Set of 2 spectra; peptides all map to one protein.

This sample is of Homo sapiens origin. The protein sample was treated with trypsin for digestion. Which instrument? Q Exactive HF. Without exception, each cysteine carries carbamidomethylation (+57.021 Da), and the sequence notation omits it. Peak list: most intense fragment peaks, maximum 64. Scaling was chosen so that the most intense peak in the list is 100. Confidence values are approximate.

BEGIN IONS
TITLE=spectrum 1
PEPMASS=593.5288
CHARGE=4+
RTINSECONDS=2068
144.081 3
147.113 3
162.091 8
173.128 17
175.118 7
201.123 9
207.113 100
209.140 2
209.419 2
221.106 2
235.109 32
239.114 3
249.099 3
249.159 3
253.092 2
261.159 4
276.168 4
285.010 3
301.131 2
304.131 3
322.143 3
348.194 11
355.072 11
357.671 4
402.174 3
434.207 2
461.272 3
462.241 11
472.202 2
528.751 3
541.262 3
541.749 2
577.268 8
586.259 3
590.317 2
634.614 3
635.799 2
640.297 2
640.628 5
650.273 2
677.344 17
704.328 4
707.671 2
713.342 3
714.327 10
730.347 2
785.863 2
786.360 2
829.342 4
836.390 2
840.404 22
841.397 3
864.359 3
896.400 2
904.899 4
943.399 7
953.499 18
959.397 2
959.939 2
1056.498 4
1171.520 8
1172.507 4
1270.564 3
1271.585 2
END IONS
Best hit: SFSIQHTYHVDINDHDWTR
Certainty: high
Interpreted peaks: y1 (175.118), y2 (276.168), y3 (462.241), y4 (577.268), y5 (714.327), y5^2 (357.671), y7 (943.399), y7^2 (472.202), y8 (1056.498), y8^2 (528.751), y9 (1171.520), y9^2 (586.259), y10 (1270.564), y10^2 (635.799), y11^2 (704.328), y12^2 (785.863), y13^2 (836.390), y14^2 (904.899), b2 (235.109), b3 (322.143), y14-NH3^2 (896.400), y15-H2O^2 (959.939), b3-H2O (304.131), a2 (207.113), internal SI-CO (173.128), internal SI (201.123), internal HT-H2O (221.106), internal HT (239.114), internal DH (253.092), internal YH (301.131), internal FSI (348.194), y12^2+i (786.360)

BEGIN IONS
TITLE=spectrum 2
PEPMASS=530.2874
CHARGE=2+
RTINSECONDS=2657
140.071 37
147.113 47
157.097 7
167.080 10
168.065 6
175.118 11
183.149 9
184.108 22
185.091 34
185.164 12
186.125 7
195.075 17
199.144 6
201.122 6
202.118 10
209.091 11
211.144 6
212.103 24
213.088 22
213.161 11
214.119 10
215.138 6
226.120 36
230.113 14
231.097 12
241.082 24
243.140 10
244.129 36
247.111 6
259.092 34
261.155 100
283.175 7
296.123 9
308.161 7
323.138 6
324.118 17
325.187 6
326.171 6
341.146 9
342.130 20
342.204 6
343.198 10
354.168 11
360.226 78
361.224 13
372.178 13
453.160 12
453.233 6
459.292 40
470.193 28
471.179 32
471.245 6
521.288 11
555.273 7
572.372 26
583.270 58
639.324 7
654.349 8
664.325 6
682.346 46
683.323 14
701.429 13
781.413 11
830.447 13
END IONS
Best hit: QTEELVVNK
Certainty: high
Interpreted peaks: y1 (147.113), y2 (261.155), y3 (360.226), y4 (459.292), y5 (572.372), y6 (701.429), y7 (830.447), b2 (230.113), y2-NH3 (244.129), y3-NH3 (343.198), y6-H2O^2 (342.204), b2-H2O (212.103), b2-NH3 (213.088), b3-H2O (341.146), b3-NH3 (342.130), b4-H2O (470.193), b4-NH3 (471.179), b5-H2O (583.270), b6-H2O (682.346), b6-NH3 (683.323), b7-H2O (781.413), a2 (202.118), prec-H2O^2 (521.288), internal LV-CO (185.164), internal VN-CO (186.125), internal VV (199.144), internal LV (213.161), internal VN (214.119), internal TE (231.097), internal EE-H2O (241.082), internal EE (259.092), internal EEL-H2O (354.168), internal EEL (372.178), internal EELV (471.245)

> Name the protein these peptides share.
Semenogelin-2 (SEMG2, Q02383).

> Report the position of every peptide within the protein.
SFSIQHTYHVDINDHDWTR (62-80), QTEELVVNK (197-205).

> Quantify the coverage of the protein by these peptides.
That is 28 of 582 residues, so 5%.